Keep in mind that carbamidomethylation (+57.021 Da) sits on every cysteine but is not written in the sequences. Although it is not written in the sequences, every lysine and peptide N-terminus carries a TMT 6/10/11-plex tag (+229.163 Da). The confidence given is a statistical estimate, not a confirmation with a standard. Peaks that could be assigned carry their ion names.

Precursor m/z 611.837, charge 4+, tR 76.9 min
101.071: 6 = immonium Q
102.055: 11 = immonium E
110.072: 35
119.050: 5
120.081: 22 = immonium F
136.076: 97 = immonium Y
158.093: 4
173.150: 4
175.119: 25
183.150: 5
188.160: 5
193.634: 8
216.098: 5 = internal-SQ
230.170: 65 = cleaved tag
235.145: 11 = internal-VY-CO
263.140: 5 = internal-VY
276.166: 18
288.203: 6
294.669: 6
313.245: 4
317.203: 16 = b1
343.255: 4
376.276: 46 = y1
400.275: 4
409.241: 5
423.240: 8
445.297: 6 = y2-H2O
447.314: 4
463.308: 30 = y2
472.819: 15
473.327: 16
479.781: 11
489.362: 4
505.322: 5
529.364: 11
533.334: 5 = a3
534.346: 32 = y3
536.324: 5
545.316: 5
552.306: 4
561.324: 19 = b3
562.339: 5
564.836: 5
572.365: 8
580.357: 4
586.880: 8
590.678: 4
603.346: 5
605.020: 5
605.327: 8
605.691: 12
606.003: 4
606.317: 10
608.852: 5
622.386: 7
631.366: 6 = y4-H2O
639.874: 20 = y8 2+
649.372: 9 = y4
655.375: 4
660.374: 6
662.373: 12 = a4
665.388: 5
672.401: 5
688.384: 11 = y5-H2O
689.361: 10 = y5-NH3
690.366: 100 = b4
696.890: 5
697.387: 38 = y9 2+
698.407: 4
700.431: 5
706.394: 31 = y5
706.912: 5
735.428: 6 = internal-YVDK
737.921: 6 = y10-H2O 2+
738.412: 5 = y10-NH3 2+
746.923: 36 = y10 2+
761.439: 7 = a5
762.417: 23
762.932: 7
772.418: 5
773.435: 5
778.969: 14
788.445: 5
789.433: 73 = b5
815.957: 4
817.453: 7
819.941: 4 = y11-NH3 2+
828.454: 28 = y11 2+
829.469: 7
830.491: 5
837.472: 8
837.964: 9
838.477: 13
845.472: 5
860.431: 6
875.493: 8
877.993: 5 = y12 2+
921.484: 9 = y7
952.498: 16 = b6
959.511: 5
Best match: SPFEVYVDKSQGDASK (confident)
Mods: only the fixed ones; Matched intensity: 62%; Bond coverage: 13 of 15; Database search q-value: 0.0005; Source protein: Filamin-A (Flna, Q8BTM8); Location: 368-383; Organism: Mus musculus; Precursor neutral mass: 2443.319 Da

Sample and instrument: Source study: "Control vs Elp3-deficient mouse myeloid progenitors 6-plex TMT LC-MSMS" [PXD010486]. The sample was taken from Mus musculus. Experimental condition: material: bone marrow myeloid progenitor cells (Lineage- Sca1- Kit+); genotypes mixed: control (Elp3 floxed) and Elp3-deficient (Elp3 floxed vav-iCre), 3 each. The digest was prepared with trypsin. MS instrument: Q Exactive.